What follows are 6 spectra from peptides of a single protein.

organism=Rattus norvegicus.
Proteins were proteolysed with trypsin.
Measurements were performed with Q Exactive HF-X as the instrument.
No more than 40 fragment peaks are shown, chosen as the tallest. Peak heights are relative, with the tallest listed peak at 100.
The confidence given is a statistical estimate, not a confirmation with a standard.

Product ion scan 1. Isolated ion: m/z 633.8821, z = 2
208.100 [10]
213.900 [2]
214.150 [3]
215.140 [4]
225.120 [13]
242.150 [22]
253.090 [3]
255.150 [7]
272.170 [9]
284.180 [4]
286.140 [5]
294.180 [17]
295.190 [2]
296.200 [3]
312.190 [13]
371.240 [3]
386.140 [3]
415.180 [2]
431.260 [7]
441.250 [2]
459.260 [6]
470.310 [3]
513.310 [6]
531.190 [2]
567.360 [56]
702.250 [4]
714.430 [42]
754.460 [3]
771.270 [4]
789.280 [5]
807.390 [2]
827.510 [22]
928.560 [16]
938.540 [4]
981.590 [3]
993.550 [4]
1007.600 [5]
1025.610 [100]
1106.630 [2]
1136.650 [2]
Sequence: LQPTIFPVVPR (secure, 99%)
Assigned peaks: 272.170 y2+, 371.240 y3+, 470.310 y4+, 567.360 y5+, 284.180 y5++, 714.430 y6+, 827.510 y7+, 928.560 y8+, 1025.610 y9+, 513.310 y9++, 242.150 b2+, 1007.600 y9-H2O+, 1136.650 y10-NH3+, 225.120 b2-NH3+, 215.140 internal TI, 294.180 internal PTI-H2O, 312.190 internal PTI, 459.260 internal PTIF

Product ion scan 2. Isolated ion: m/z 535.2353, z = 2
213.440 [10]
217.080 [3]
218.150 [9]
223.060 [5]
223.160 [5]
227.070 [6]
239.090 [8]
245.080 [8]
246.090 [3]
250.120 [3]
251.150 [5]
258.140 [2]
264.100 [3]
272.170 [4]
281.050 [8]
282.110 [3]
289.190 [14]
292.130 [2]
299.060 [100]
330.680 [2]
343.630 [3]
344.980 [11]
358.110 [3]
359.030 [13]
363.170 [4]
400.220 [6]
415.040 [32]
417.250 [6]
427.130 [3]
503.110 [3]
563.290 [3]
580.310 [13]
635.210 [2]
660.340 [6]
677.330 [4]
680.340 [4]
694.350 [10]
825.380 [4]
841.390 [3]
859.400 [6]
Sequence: EDMNYQAAK (secure, 99%)
Assigned peaks: 218.150 y2+, 289.190 y3+, 417.250 y4+, 580.310 y5+, 694.350 y6+, 825.380 y7+, 245.080 b2+, 400.220 y4-NH3+, 563.290 y5-NH3+, 677.330 y6-NH3+, 227.070 b2-H2O+, 358.110 b3-H2O+, 635.210 b5-H2O+, 217.080 a2+, 363.170 internal YQA

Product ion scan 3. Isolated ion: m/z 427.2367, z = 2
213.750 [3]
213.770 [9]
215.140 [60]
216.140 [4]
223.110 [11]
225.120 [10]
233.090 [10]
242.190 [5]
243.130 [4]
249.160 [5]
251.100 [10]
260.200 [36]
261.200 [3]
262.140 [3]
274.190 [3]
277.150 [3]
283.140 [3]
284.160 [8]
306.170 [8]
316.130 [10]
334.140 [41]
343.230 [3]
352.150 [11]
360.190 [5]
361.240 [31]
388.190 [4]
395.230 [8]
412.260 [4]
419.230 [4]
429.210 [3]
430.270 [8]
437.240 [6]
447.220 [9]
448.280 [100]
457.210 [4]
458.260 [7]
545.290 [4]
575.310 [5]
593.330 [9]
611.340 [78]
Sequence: ELYSTIK (probable, 90%)
Assigned peaks: 260.200 y2+, 361.240 y3+, 448.280 y4+, 611.340 y5+, 306.170 y5++, 243.130 b2+, 343.230 y3-H2O+, 430.270 y4-H2O+, 593.330 y5-H2O+, 225.120 b2-H2O+, 388.190 b3-H2O+, 215.140 a2+, 233.090 internal YS-H2O, 251.100 internal YS, 334.140 internal YST-H2O, 352.150 internal YST

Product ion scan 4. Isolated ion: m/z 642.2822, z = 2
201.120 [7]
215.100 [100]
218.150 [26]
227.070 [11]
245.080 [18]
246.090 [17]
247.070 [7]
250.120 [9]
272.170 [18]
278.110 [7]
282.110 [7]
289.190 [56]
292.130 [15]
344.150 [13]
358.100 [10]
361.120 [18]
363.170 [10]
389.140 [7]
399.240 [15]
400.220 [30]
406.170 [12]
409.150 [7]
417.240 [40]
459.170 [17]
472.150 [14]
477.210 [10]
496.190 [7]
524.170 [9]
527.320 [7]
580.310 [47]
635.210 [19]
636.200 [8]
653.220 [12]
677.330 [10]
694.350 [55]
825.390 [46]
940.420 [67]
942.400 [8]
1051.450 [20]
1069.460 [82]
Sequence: DVEDMNYQAAK (secure, 99%)
Assigned peaks: 218.150 y2+, 289.190 y3+, 417.240 y4+, 580.310 y5+, 694.350 y6+, 825.390 y7+, 940.420 y8+, 1069.460 y9+, 215.100 b2+, 344.150 b3+, 459.170 b4+, 201.120 y2-NH3+, 400.220 y4-NH3+, 677.330 y6-NH3+, 1051.450 y9-H2O+, 246.090 internal MN, 292.130 internal YQ, 361.120 internal DMN, 406.170 internal NYQ, 409.150 internal MNY, 477.210 internal NYQA

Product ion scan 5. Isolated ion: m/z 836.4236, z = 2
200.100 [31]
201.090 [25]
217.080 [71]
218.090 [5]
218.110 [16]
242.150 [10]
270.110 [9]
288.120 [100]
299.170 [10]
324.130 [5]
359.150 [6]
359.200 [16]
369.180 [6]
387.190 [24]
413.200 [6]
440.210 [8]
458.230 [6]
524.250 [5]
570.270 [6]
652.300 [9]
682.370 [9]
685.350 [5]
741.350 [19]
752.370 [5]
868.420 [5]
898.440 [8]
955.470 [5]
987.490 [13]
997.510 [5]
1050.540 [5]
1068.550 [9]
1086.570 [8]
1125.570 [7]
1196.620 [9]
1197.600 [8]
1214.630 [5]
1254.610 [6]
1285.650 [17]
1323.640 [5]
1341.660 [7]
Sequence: SEAVAQVFVHGESLQA (secure, 99%)
Assigned peaks: 218.110 y2+, 741.350 y7+, 987.490 y9+, 1086.570 y10+, 1214.630 y11+, 1285.650 y12+, 217.080 b2+, 288.120 b3+, 387.190 b4+, 458.230 b5+, 685.350 b7+, 1068.550 b10+, 1125.570 b11+, 1254.610 b12+, 1341.660 b13+, 201.090 y2-NH3+, 1196.620 y11-H2O+, 1197.600 y11-NH3+, 270.110 b3-H2O+, 369.180 b4-H2O+, 440.210 b5-H2O+, 1050.540 b10-H2O+, 1323.640 b13-H2O+, 242.150 internal LQ, 299.170 internal VAQ, 324.130 internal HGE

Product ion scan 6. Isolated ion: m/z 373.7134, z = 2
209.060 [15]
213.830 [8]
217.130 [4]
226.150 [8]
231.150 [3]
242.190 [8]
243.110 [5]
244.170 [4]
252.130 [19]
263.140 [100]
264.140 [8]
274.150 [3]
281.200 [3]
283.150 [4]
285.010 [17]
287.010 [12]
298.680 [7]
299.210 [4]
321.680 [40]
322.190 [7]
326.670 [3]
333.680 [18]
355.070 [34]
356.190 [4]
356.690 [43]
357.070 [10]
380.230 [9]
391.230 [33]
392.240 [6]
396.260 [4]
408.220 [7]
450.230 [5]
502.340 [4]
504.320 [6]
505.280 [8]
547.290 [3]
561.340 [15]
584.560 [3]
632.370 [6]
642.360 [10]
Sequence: NAGLKPF (secure, 98%)
Assigned peaks: 263.140 y2+, 391.230 y3+, 504.320 y4+, 561.340 y5+, 632.370 y6+, 243.110 b3+, 356.190 b4+, 299.210 internal GLK, 396.260 internal GLKP

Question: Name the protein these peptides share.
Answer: Long-chain-fatty-acid--CoA ligase 1 (Acsl1, P18163).

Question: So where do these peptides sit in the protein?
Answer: LQPTIFPVVPR (359-369), DVEDMNYQAAK (494-504), EDMNYQAAK (496-504), SEAVAQVFVHGESLQA (581-596), NAGLKPF (645-651), ELYSTIK (692-698).

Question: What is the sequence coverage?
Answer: The peptides include 52 of the 699 residues of the protein (7%).